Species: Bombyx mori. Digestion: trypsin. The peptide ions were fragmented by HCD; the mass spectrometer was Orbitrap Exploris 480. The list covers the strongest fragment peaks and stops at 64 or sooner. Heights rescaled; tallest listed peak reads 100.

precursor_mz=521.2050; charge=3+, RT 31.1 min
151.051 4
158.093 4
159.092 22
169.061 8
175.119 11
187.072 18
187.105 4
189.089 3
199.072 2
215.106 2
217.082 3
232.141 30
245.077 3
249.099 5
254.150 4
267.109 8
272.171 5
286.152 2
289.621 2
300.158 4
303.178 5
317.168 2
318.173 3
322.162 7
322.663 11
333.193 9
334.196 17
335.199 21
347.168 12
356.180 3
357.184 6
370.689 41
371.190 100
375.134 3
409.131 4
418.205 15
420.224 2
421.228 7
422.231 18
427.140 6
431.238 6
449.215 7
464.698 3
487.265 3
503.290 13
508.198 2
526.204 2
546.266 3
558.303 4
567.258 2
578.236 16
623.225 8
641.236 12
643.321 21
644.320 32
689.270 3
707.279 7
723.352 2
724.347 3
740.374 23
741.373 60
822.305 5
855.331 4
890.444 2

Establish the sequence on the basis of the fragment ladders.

The precursor at m/z 521.2050, charge 3+, has a neutral mass of 1560.593 Da.

y series read C-terminus first; origin at water plus a proton (19.018):
y1 175.119: +156.101 = R
y2 232.141: +57.022 = G
y3 347.168: +115.027 = D
y4 418.205: +71.037 = A
y5 578.236: +160.031 = C(+57.02)
y6 707.279: +129.043 = E
y7 822.305: +115.026 = D
Last y ion to MH+: 739.30 = residues left unassigned

b series read N-terminus first; origin at a proton (1.007):
b2 267.109: +266.102 = a gap that may be E + H (this step gives no order)
b3 427.140: +160.031 = C(+57.02)
b4 526.204: +99.064 = V
b5 641.236: +115.032 = D
b7 855.331: +214.095 = a gap that may be D + V (this step gives no order)

Joining the ladders at b 641.236 and y 822.305: 99.07 = V

These singly charged ions give only part of the sequence: [266.102 Da]C[+57.0215]VDVDEC[+57.0215]ADGR.

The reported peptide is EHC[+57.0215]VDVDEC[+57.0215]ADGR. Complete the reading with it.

266.102: EH, 266.102 by calculation
Peptide mass: 1560.593 Da (calculated).

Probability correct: 99%
Peak annotations: 232.14 is y_2 | 578.24 is y_5 | 418.21 is y_4 | 347.17 is y_3 | 641.24 is b_5 | 175.12 is y_1 | 623.23 is b_5-H2O | 267.11 is b_2 | 707.28 is y_6 | 427.14 is b_3 | 822.31 is y_7 | 249.10 is b_2-H2O | 409.13 is b_3-H2O | 855.33 is b_7 | 158.09 is y_1-NH3 | 689.27 is y_6-H2O | 375.13 is internal C[+57.0215]VD | 508.20 is b_4-H2O | 289.62 is y_5^2+ | 526.20 is b_4
Apparently also in the isolation window: EGIPPDQQR, 2+, precursor 520.26. Ions: 187.07 is b_2 | 300.16 is b_3 | 303.18 is y_2 | 431.24 is y_3 | 546.27 is y_4 | 643.32 is y_5 | 740.37 is y_6